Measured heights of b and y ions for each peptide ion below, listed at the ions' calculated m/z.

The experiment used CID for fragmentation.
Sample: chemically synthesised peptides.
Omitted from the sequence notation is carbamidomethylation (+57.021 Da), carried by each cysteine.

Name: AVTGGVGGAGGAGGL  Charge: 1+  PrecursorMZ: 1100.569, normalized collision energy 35
```
930.464 [100%] = y13+
616.305 [82%] = y9+
855.432 [81%] = b12+
829.416 [64%] = y12+
969.475 [55%] = b14+
912.453 [54%] = b13+
670.352 [38%] = b9+
559.283 [24%] = y8+
772.395 [19%] = y11+
784.395 [18%] = b11+
715.373 [18%] = y10+
727.373 [16%] = b10+
502.262 [6%] = y7+
431.225 [6%] = y6+
599.315 [5%] = b8+
485.272 [4%] = b6+
542.293 [3%] = b7+
317.182 [1%] = y4+
329.182 [1%] = b4+
```

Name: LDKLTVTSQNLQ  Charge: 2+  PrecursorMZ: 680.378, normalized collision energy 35
```
670.413 [100%] = b6+
1213.679 [55%] = b11+
771.461 [53%] = b7+
589.294 [47%] = y5+
690.342 [47%] = y6+
789.410 [40%] = y7+
571.345 [35%] = b5+
890.458 [25%] = y8+
607.343 [22%] = b11++
986.552 [20%] = b9+
858.493 [16%] = b8+
470.297 [16%] = b4+
1003.542 [14%] = y9+
502.262 [13%] = y4+
1100.595 [13%] = b10+
357.213 [10%] = b3+
566.322 [8%] = y10++
374.203 [7%] = y3+
260.160 [5%] = y2+
550.801 [4%] = b10++
623.836 [3%] = y11++
1131.637 [2%] = y10+
229.118 [1%] = b2+
386.234 [1%] = b7++
1246.664 [1%] = y11+
493.779 [1%] = b9++
```

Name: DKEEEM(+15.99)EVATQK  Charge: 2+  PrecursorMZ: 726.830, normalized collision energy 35
```
669.316 [100%] = y11++
1209.530 [93%] = y10+
1080.488 [83%] = y9+
447.256 [65%] = y4+
822.403 [62%] = y7+
951.445 [57%] = y8+
1006.403 [56%] = b8+
376.219 [46%] = y3+
1077.440 [43%] = b9+
546.325 [37%] = y5+
675.367 [32%] = y6+
631.257 [31%] = b5+
373.172 [28%] = b3+
907.335 [23%] = b7+
1306.547 [23%] = b11+
1178.488 [22%] = b10+
502.214 [19%] = b4+
244.129 [15%] = b2+
275.171 [10%] = y2+
778.292 [8%] = b6+
338.187 [6%] = y6++
589.748 [5%] = b10++
503.705 [5%] = b8++
539.224 [3%] = b9++
605.269 [2%] = y10++
454.171 [1%] = b7++
540.747 [1%] = y9++
476.226 [1%] = y8++
```

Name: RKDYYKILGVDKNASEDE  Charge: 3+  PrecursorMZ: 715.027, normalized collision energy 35
```
540.814 [100%] = b8++
940.997 [90%] = b16++
1063.454 [64%] = y10+
484.272 [59%] = b7++
618.859 [53%] = b10++
998.510 [52%] = b17++
676.372 [49%] = b11++
876.476 [39%] = b15++
832.960 [32%] = b14++
427.730 [31%] = b6++
854.452 [29%] = b6+
907.364 [29%] = y8+
569.324 [24%] = b9++
1176.538 [23%] = y11+
792.337 [23%] = y7+
726.357 [21%] = b5+
645.315 [16%] = y12++
872.425 [16%] = y15++
532.231 [15%] = y10++
400.230 [15%] = b3+
1006.432 [14%] = y9+
797.441 [13%] = b13++
929.939 [13%] = y16++
740.420 [11%] = b12++
263.087 [10%] = y2+
967.536 [10%] = b7+
664.242 [9%] = y6+
550.199 [8%] = y5+
479.162 [8%] = y4+
563.294 [6%] = b4+
503.720 [6%] = y9++
1289.622 [6%] = y12+
454.186 [5%] = y8++
1080.620 [4%] = b8+
285.203 [4%] = b2+
790.894 [3%] = y14++
993.986 [3%] = y17++
392.130 [3%] = y3+
1236.710 [1%] = b10+
1351.737 [1%] = b11+
1137.641 [1%] = b9+
282.150 [1%] = b4++
1417.717 [1%] = y13+
```

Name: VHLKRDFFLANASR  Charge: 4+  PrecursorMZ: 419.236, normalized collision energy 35
```
409.905 [100%] = b10+++
447.919 [95%] = b11+++
386.226 [89%] = b9+++
578.835 [63%] = b9++
447.231 [61%] = y4+
614.353 [50%] = b10++
471.598 [41%] = b12+++
333.188 [35%] = y3+
671.375 [31%] = b11++
262.151 [30%] = y2+
224.119 [24%] = y4++
522.293 [16%] = b8++
442.242 [13%] = y11+++
518.268 [8%] = y5+
259.638 [7%] = y5++
348.531 [5%] = b8+++
175.119 [3%] = y1+
167.098 [2%] = y3++
500.609 [2%] = b13+++
399.544 [2%] = y10+++
463.248 [1%] = y8++
375.224 [1%] = b6++
237.135 [1%] = b2+
479.937 [1%] = y12+++
520.762 [1%] = y9++
316.180 [1%] = y6++
317.711 [1%] = b5++
662.860 [1%] = y11++
706.893 [1%] = b12++
299.508 [1%] = b7+++
389.714 [1%] = y7++
350.219 [1%] = b3+
212.143 [1%] = b5+++
478.314 [1%] = b4+
631.352 [1%] = y6+
598.812 [1%] = y10++
131.579 [1%] = y2++
634.415 [1%] = b5+
719.402 [1%] = y12++
778.421 [1%] = y7+
896.510 [1%] = b7+
```

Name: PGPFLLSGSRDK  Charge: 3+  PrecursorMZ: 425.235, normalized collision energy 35
```
560.311 [100%] = y10++
588.822 [96%] = y11++
512.287 [43%] = b5+
649.326 [33%] = y6+
325.167 [21%] = y6++
562.294 [16%] = y5+
625.371 [11%] = b6+
564.296 [9%] = b11++
155.081 [7%] = b2+
381.709 [7%] = y7++
399.203 [6%] = b4+
762.410 [4%] = y7+
438.251 [4%] = y8++
505.273 [4%] = y4+
281.651 [3%] = y5++
506.782 [2%] = b10++
147.113 [2%] = y1+
875.495 [1%] = y8+
418.241 [1%] = y3+
262.140 [1%] = y2+
712.403 [1%] = b7+
253.140 [1%] = y4++
252.134 [1%] = b3+
1022.563 [1%] = y9+
131.574 [1%] = y2++
769.424 [1%] = b8+
856.456 [1%] = b9+
```

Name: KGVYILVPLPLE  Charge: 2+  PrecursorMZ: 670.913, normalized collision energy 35
```
983.629 [100%] = b9+
773.492 [85%] = b7+
568.334 [70%] = y5+
358.197 [62%] = y3+
540.844 [27%] = b10++
597.386 [16%] = b11++
561.340 [7%] = b5+
780.487 [5%] = y7+
1193.766 [4%] = b11+
471.281 [3%] = y4+
492.318 [2%] = b9++
261.145 [2%] = y2+
448.255 [2%] = b4+
893.571 [1%] = y8+
870.545 [1%] = b8+
1080.682 [1%] = b10+
435.776 [1%] = b8++
674.424 [1%] = b6+
285.192 [1%] = b3+
1056.634 [1%] = y9+
1155.702 [1%] = y10+
387.250 [1%] = b7++
1212.724 [1%] = y11+
```

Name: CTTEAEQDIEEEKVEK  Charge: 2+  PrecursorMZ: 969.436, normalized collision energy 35
```
1003.531 [100%] = y8+
890.447 [99%] = y7+
1118.558 [73%] = y9+
1375.659 [68%] = y11+
1246.616 [68%] = y10+
1446.696 [65%] = y12+
935.341 [51%] = b8+
761.404 [49%] = y6+
838.897 [34%] = y14++
503.319 [31%] = y4+
632.361 [24%] = y5+
375.224 [22%] = y3+
788.373 [20%] = y13++
692.256 [17%] = b6+
896.383 [16%] = b15++
563.213 [16%] = b5+
1662.716 [14%] = b14+
1575.738 [14%] = y13+
1048.425 [13%] = b9+
1435.553 [13%] = b12+
820.314 [12%] = b7+
889.421 [10%] = y15++
492.176 [10%] = b4+
1791.759 [9%] = b15+
1177.468 [8%] = b10+
1563.648 [8%] = b13+
1676.786 [8%] = y14+
1306.510 [7%] = b11+
688.333 [5%] = y11++
559.782 [5%] = y9++
276.155 [4%] = y2+
363.133 [4%] = b3+
623.812 [3%] = y10++
502.269 [3%] = y8++
782.328 [1%] = b13++
```

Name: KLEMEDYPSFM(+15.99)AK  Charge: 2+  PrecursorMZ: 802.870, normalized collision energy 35
```
696.339 [100%] = y6+
859.402 [80%] = y7+
746.339 [80%] = b6+
909.402 [46%] = b7+
974.429 [31%] = y8+
1234.512 [25%] = y10+
1103.471 [23%] = y9+
1363.554 [19%] = y11+
738.823 [18%] = y12++
631.312 [15%] = b5+
1476.639 [14%] = y12+
512.254 [13%] = y4+
682.281 [12%] = y11++
599.286 [11%] = y5+
1240.555 [11%] = b10+
430.205 [10%] = y7++
502.269 [9%] = b4+
371.229 [8%] = b3+
694.299 [8%] = b11++
365.185 [7%] = y3+
1458.628 [5%] = b12+
1387.591 [5%] = b11+
1006.455 [5%] = b8+
1093.487 [4%] = b9+
455.205 [3%] = b7++
547.247 [3%] = b9++
242.186 [3%] = b2+
552.239 [2%] = y9++
```

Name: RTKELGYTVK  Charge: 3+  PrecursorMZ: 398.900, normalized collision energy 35
```
567.314 [100%] = y5+
515.294 [73%] = b4+
386.251 [59%] = b3+
258.150 [44%] = b4++
258.156 [44%] = b2+
314.692 [40%] = b5++
524.793 [31%] = b9++
680.398 [27%] = y6+
347.229 [23%] = y3+
147.113 [23%] = y1+
340.703 [18%] = y6++
475.259 [15%] = b8++
343.203 [7%] = b6++
424.735 [7%] = b7++
246.181 [6%] = y2+
628.378 [6%] = b5+
809.440 [5%] = y7+
848.462 [4%] = b7+
469.271 [3%] = y8++
685.399 [3%] = b6+
255.650 [2%] = y4++
519.795 [2%] = y9++
405.224 [1%] = y7++
949.510 [1%] = b8+
284.160 [1%] = y5++
937.535 [1%] = y8+
174.118 [1%] = y3++
1038.583 [1%] = y9+
1048.579 [1%] = b9+
```

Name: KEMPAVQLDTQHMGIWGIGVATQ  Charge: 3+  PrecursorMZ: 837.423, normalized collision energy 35
```
1018.508 [100%] = b18++
1182.596 [97%] = b22++
1096.553 [90%] = b20++
1132.072 [61%] = b21++
1132.582 [61%] = y11+
933.456 [32%] = b16++
1047.019 [21%] = b19++
755.363 [20%] = b13++
1191.583 [11%] = y22++
475.251 [10%] = y5+
961.966 [9%] = b17++
645.357 [8%] = y7+
319.161 [6%] = y3+
783.874 [5%] = b14++
784.402 [5%] = b7+
807.391 [5%] = y15++
1061.541 [5%] = y20++
557.275 [4%] = b5+
557.284 [4%] = b10++
944.520 [4%] = y9+
656.344 [3%] = b6+
749.877 [3%] = y14++
927.962 [3%] = y17++
689.843 [3%] = b12++
588.335 [3%] = y6+
1001.541 [3%] = y10+
248.124 [3%] = y2+
977.496 [3%] = y18++
699.353 [3%] = y13++
1012.513 [3%] = b9+
621.313 [2%] = b11++
389.185 [2%] = b3+
486.238 [2%] = b4+
635.324 [1%] = y12++
1113.561 [1%] = b10+
897.486 [1%] = b8+
831.436 [1%] = y8+
258.145 [1%] = b2+
418.230 [1%] = y4+
506.760 [1%] = b9++
863.933 [1%] = y16++
840.416 [1%] = b15++
1241.620 [1%] = b11+
1269.641 [1%] = y12+
449.247 [1%] = b8++
279.141 [1%] = b5++
1378.678 [1%] = b12+
1397.699 [1%] = y13+
1498.747 [1%] = y14+
1613.774 [1%] = y15+
1509.719 [1%] = b13+
1566.740 [1%] = b14+
1953.985 [1%] = y18+
1854.917 [1%] = y17+
```

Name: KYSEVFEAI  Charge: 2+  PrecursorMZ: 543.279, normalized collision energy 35
```
477.732 [100%] = b8++
954.457 [90%] = b8+
883.420 [53%] = b7+
607.309 [48%] = b5+
479.250 [47%] = y4+
754.377 [31%] = b6+
203.139 [21%] = y2+
442.213 [16%] = b7++
508.240 [15%] = b4+
332.182 [12%] = y3+
578.318 [8%] = y5+
707.361 [5%] = y6+
292.166 [3%] = b2+
794.393 [3%] = y7+
379.198 [2%] = b3+
377.692 [1%] = b6++
957.456 [1%] = y8+
304.158 [1%] = b5++
```

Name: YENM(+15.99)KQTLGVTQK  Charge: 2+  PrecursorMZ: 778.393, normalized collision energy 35
```
746.441 [100%] = y7+
632.340 [13%] = y11++
532.309 [12%] = y5+
874.499 [9%] = y8+
376.219 [9%] = y3+
1180.567 [8%] = b10+
1002.594 [6%] = y9+
1024.477 [6%] = b8+
645.393 [4%] = y6+
810.345 [3%] = b6+
554.192 [3%] = b4+
682.286 [3%] = b5+
696.861 [2%] = y12++
575.318 [2%] = y10++
911.393 [2%] = b7+
1281.614 [2%] = b11+
407.156 [2%] = b3+
1263.673 [2%] = y11+
705.340 [1%] = b12++
1149.630 [1%] = y10+
475.287 [1%] = y4+
1081.498 [1%] = b9+
275.171 [1%] = y2+
293.113 [1%] = b2+
1409.673 [1%] = b12+
590.787 [1%] = b10++
501.801 [1%] = y9++
641.311 [1%] = b11++
323.200 [1%] = y6++
541.253 [1%] = b9++
1392.715 [1%] = y12+
456.200 [1%] = b7++
512.742 [1%] = b8++
```